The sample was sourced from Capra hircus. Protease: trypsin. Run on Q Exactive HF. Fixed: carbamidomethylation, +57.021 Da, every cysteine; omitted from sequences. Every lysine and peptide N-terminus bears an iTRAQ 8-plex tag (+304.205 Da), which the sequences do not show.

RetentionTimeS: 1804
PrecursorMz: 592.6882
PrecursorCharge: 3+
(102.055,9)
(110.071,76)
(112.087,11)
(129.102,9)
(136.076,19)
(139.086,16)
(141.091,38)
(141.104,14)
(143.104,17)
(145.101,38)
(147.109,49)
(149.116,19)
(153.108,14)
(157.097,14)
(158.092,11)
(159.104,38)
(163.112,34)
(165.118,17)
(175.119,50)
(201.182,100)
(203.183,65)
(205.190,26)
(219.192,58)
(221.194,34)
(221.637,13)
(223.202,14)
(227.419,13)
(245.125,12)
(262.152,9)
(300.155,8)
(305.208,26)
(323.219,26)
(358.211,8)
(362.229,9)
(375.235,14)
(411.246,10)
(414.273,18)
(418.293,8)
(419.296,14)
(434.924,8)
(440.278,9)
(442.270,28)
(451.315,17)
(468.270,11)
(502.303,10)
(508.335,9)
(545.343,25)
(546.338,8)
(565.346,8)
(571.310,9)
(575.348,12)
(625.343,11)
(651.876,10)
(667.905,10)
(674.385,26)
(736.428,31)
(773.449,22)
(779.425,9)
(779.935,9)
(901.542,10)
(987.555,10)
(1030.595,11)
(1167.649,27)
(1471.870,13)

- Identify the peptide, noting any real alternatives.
  HEKVEAVLSR (0.99)

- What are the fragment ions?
  175.119 y1, 262.152 y2, 375.235 y3, 545.343 y5, 674.385 y6, 773.449 y7, 667.905 y9^2, 442.270 b1, 221.637 b1^2, 571.310 b2, 502.303 b3^2, 651.876 b6^2, 158.092 y1-NH3, 245.125 y2-NH3, 358.211 y3-NH3, 414.273 a1, 300.155 int VEA, 102.055 immonium E, 110.071 immonium H, 112.087 immonium R-NH3

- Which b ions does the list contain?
  b1, b2, b3 and b6.